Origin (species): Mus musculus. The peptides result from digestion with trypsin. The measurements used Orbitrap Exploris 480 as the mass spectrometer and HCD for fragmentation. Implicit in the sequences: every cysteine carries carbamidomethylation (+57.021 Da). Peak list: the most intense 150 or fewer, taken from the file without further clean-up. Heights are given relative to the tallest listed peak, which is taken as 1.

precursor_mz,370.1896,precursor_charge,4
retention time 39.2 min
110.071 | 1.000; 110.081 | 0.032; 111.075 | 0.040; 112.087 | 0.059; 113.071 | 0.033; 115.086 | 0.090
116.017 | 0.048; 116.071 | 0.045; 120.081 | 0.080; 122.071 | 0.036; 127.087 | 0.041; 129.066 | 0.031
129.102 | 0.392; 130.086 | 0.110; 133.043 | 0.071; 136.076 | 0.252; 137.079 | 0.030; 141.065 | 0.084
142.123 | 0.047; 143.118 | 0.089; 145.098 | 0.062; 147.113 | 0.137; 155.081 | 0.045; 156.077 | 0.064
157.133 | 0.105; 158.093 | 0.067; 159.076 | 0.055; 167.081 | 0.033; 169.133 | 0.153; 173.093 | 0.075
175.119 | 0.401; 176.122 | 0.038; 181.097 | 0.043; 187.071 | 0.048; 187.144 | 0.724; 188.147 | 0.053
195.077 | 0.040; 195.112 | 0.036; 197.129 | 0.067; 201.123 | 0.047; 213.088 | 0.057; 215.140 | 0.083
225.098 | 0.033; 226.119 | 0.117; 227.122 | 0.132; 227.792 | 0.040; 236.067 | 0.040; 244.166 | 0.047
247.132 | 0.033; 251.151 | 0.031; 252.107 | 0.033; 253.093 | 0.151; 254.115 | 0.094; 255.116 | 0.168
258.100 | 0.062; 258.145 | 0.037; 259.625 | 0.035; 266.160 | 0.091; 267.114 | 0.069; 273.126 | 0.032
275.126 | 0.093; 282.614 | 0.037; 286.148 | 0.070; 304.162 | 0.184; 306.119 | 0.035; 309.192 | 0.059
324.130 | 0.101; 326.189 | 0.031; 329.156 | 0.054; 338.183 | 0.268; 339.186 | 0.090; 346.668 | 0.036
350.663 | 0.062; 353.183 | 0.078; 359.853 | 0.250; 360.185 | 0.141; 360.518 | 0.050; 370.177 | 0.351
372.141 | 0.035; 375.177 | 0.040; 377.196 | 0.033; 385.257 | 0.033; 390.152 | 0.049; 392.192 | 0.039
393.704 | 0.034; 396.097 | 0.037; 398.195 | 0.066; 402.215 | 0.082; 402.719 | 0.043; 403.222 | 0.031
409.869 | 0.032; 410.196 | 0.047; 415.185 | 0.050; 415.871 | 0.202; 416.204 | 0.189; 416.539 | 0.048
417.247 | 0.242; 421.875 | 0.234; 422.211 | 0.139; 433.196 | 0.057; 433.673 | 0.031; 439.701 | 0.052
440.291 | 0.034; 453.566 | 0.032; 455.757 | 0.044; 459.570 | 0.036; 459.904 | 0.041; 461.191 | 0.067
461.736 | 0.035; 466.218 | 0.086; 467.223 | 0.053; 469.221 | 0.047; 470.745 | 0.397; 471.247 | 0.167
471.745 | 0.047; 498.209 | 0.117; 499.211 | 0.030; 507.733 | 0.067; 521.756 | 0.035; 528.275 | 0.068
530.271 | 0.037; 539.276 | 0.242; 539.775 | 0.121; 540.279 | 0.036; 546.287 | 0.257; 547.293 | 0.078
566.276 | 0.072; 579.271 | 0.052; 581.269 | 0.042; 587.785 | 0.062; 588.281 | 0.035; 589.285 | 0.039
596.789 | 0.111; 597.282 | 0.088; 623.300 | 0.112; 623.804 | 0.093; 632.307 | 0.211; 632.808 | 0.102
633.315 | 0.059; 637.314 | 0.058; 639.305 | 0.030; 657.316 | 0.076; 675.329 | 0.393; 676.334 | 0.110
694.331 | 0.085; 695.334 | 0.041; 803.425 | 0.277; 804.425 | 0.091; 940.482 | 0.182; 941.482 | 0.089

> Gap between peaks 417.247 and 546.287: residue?
Spacing 129.040 -> glutamate (E), residue mass 129.043.

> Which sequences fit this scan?
TLADHHKEELER (high, 99%)

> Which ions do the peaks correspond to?
| m/z | ion |
|---|---|
| 110.071 | imm. H |
| 111.075 | imm. H M+1 |
| 112.087 | imm. R-NH3 |
| 158.093 | y1-NH3+ |
| 159.076 | int. AD-CO |
| 175.119 | y1+ |
| 176.122 | y1+ M+1 |
| 187.071 | int. AD |
| 187.144 | a2+ |
| 188.147 | a2+ M+1 |
| 197.129 | b2-H2O+ |
| 215.140 | b2+ |
| 225.098 | int. DH-CO |
| 247.132 | int. HH-CO |
| 253.093 | int. DH |
| 258.145 | int. KE |
| 266.160 | int. HK |
| 275.126 | int. HH |
| 286.148 | y2-H2O+ |
| 304.162 | y2+ |
| 324.130 | int. ADH |
| 329.156 | b6-H2O++ |
| 359.853 | y8+++ |
| 360.185 | y8+++ M+1 |
| 360.518 | y8+++ M+2 |
| 390.152 | int. DHH |
| 393.704 | b7-NH3++ |
| 398.195 | y9+++ |
| 402.215 | b7++ |
| 402.719 | b7++ M+1 |
| 403.222 | int. HHK |
| 417.247 | y3+ |
| 421.875 | y10+++ |
| 422.211 | y10+++ M+1 |
| 459.570 | y11+++ |
| 459.904 | y11+++ M+1 |
| 461.191 | int. ADHH |
| 461.736 | y7-H2O++ |
| 470.745 | y7++ |
| 471.247 | y7++ M+1 |
| 471.745 | y7++ M+2 |
| 528.275 | y4-H2O+ |
| 530.271 | y8-H2O++ |
| 539.276 | y8++ |
| 539.775 | y8++ M+1 |
| 540.279 | y8++ M+2 |
| 546.287 | y4+ |
| 547.293 | y4+ M+1 |
| 596.789 | y9++ |
| 623.300 | y10-H2O++ |
| 623.804 | y10-H2O++ M+1 |
| 632.307 | y10++ |
| 632.808 | y10++ M+1 |
| 633.315 | y10++ M+2 |
| 657.316 | b6-H2O+ |
| 675.329 | b6+ |
| 676.334 | b6+ M+1 |
| 803.425 | b7+ |
| 804.425 | b7+ M+1 |
| 940.482 | y7+ |
| 941.482 | y7+ M+1 |

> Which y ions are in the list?
y1, y2, y3, y4, y7, y8, y9, y10 and y11.

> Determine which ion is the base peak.
The peak at m/z 110.071 is imm. H: the immonium ion of histidine.

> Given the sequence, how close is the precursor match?
Against the calculated m/z of 370.1903, the error is -1.9 ppm.

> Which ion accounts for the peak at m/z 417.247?
m/z 417.247 is assigned as y3+, that is, the last 3 residues (LER), charge 1+.